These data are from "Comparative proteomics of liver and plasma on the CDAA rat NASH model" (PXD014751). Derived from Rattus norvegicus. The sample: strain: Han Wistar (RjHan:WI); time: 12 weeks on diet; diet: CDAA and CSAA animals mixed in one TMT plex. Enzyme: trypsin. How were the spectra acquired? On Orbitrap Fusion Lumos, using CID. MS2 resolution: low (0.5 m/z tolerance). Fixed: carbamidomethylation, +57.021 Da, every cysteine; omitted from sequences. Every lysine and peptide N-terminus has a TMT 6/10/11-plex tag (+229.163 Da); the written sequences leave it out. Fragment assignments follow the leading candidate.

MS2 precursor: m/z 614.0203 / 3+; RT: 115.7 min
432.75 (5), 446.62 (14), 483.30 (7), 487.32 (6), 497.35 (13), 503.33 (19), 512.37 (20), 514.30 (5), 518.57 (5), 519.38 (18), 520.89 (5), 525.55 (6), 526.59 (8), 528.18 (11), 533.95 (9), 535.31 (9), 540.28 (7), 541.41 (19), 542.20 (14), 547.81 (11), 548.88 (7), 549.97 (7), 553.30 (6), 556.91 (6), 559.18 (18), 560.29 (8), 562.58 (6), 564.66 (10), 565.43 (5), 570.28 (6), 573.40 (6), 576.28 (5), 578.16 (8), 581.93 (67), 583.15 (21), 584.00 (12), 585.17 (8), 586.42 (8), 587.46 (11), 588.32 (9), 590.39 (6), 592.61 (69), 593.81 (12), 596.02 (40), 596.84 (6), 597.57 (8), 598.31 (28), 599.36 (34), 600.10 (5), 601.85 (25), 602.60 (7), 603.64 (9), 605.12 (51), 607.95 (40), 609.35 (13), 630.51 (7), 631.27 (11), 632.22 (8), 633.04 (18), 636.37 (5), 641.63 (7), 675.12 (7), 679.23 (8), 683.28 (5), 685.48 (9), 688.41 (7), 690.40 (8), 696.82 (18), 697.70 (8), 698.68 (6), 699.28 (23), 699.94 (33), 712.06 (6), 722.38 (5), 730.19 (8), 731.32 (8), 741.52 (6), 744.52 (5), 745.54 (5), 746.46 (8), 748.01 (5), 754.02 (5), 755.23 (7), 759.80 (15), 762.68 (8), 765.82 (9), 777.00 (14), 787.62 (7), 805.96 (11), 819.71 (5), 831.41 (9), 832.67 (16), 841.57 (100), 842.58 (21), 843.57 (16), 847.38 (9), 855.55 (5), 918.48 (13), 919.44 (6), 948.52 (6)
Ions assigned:
| m/z | ion |
|---|---|
| 497.35 | b5(2+) |
| 547.81 | b6(2+) |
| 576.28 | y4 |
| 607.95 | precursor-18(3+) |
| 633.04 | b8(2+) |
| 696.82 | b9(2+) |
| 777.00 | b10(2+) |
| 847.38 | y7 |
| 948.52 | y8 |
Sequence: TKGFTTAVQCLR (prob. 90%)
Modifications: only the fixed ones
Formula: C75[13C]8H140N20[15N]2O22S
Theoretical neutral mass: 1839.0442 Da
Share of listed intensity explained: 10%
Taxon: Rattus norvegicus
Measured neutral mass: 1839.039 Da